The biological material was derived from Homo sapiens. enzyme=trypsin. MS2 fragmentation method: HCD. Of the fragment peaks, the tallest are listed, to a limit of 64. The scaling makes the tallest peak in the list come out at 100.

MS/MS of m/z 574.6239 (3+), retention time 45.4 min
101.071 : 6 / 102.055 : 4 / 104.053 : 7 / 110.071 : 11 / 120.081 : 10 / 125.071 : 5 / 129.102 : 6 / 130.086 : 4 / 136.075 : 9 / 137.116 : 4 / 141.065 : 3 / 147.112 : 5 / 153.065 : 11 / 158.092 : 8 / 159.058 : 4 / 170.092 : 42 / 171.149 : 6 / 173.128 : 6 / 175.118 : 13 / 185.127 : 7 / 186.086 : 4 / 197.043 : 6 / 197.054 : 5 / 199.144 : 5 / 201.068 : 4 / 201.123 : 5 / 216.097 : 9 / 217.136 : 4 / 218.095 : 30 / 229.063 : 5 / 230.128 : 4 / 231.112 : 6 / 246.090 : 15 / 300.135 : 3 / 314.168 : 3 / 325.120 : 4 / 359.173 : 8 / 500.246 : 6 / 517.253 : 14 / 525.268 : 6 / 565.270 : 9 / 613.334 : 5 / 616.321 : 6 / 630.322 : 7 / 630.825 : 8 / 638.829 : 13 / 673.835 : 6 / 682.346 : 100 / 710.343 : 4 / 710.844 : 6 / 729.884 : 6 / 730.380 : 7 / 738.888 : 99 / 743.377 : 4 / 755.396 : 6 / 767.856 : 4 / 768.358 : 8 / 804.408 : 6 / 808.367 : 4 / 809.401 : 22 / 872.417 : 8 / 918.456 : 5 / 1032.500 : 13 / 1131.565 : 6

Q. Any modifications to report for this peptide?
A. No reportable modification.

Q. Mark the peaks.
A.
175.118,y1+
517.253,y4+
616.321,y5+
525.268,y8++
638.829,y10++
682.346,y11++
738.888,y12++
804.408,y13++
246.090,b2+
359.173,b3+
158.092,y1-NH3+
755.396,y6-NH3+
918.456,y7-NH3+
1032.500,y8-NH3+
1131.565,y9-NH3+
630.322,y10-NH3++
673.835,y11-NH3++
729.884,y12-H2O++
730.380,y12-NH3++
229.063,b2-NH3+
218.095,a2+
173.128,int LS-CO
201.123,int LS
216.097,int SQ
101.071,imm(Q)
104.053,imm(M)
136.075,imm(Y)
630.825,y10-NH3++ M+1

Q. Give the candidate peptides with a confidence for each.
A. NMLSQVNYRVPNMR
Assignment confidence: 0.99
Competing matches: -

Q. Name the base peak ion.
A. The peak at m/z 682.346 belongs to y11++, i.e. the last 11 residues (SQVNYRVPNMR), charge 2+.

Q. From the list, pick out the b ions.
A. b2 and b3.

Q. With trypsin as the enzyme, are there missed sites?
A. Cleavage did not occur after R9; the total is 1.

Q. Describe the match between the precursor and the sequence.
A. The expected m/z is 574.6240, making the error -0.1 ppm.